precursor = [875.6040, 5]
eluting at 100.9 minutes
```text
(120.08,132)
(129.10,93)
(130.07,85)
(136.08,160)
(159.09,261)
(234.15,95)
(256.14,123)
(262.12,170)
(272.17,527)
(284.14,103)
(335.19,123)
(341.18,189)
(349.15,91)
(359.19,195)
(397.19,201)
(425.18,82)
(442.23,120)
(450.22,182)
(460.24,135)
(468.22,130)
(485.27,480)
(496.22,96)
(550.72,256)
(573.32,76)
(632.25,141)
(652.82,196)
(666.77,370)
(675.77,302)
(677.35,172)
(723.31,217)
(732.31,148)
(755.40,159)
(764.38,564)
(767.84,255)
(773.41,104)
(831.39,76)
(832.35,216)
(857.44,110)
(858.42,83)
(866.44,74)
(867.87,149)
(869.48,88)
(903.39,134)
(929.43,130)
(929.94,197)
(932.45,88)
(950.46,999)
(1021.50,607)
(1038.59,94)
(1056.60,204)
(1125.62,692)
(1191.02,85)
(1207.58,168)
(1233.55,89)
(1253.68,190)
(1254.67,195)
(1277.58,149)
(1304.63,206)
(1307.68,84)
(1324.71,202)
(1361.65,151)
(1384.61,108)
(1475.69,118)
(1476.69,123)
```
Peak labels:
234.15  y2+ +SK
335.19  y3+ +T
450.22  y4+ +D
677.35  y6+ +NI
764.38  y7+ +S
950.46  y8+ +W
1021.50  y9+ +A
1207.58  y10+ +W
1304.63  y11+ +P
652.82  y11++
1361.65  y12+ +G
1475.69  y13+ +N
1277.58  b23++
129.10  y1-H2O+
159.09  y3-H2O++
932.45  y8-H2O+
1384.61  b25-H2O++
120.08  imm. F
136.08  imm. Y
1476.69  y13+ 13C
Peptide call: NK(+58.01)HM(+15.99)NADTDYSIAEAAFNKGETAMTINGPWAWSNIDTSK 20% / NKHM(+15.99)NADTDYSIAEAAFNK(+58.01)GETAMTINGPWAWSNIDTSK 10% / other 70%
The site of the modification is ambiguous.
Precursor neutral mass: 4372.984 Da

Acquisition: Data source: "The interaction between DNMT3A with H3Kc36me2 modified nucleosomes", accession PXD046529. The biological source of the sample is Homo sapiens. Sample details: material: recombinant DNMT3A1 (1-427) in complex with H3Kc36me2 nucleosomes; treatment: EDC/sulfo-NHS cross-linking; extract: gel bands above DNMT3A1 1-427, tryptic digest. Proteolysis was carried out with trypsin. The data come from Orbitrap Fusion Lumos.